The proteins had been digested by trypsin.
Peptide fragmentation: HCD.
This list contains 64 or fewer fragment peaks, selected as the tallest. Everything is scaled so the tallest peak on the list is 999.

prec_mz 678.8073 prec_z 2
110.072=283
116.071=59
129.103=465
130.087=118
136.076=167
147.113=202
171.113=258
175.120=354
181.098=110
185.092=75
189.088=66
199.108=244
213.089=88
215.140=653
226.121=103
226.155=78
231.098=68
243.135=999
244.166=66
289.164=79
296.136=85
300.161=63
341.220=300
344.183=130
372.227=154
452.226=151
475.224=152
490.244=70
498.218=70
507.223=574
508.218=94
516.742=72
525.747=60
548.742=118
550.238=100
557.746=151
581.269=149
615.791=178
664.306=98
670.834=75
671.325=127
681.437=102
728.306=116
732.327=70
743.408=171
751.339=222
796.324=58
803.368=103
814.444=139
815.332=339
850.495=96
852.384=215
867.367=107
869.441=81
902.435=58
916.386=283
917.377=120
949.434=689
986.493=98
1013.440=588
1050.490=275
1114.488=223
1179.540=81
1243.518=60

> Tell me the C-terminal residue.
It is arginine (R).

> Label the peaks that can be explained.
175.120 → y1 +R
289.164 → y2 +N
452.226 → y3 +Y
581.269 → y4 +E
728.306 → y5 +M(+15.99)
815.332 → y6 +S
916.386 → y7 +T
1013.440 → y8 +P
507.223 → y8 2+
1114.488 → y9 +T
557.746 → y9 2+
243.135 → b2 +IE
344.183 → b3 +T
664.306 → y5-CH4SO
751.339 → y6-CH4SO
852.384 → y7-CH4SO
475.224 → y8-CH4SO 2+
498.218 → y8-H2O 2+
1050.490 → y9-CH4SO
525.747 → y9-CH4SO 2+
548.742 → y9-H2O 2+
1179.540 → y10-CH4SO
215.140 → a2
171.113 → internal TP-CO
181.098 → internal TP-H2O
189.088 → internal TS
199.108 → internal TP
213.089 → internal ET-H2O
231.098 → internal ET
136.076 → Imm-Y

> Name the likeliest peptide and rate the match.
1) IETPTSM(+15.99)EYNR (prob. 0.99)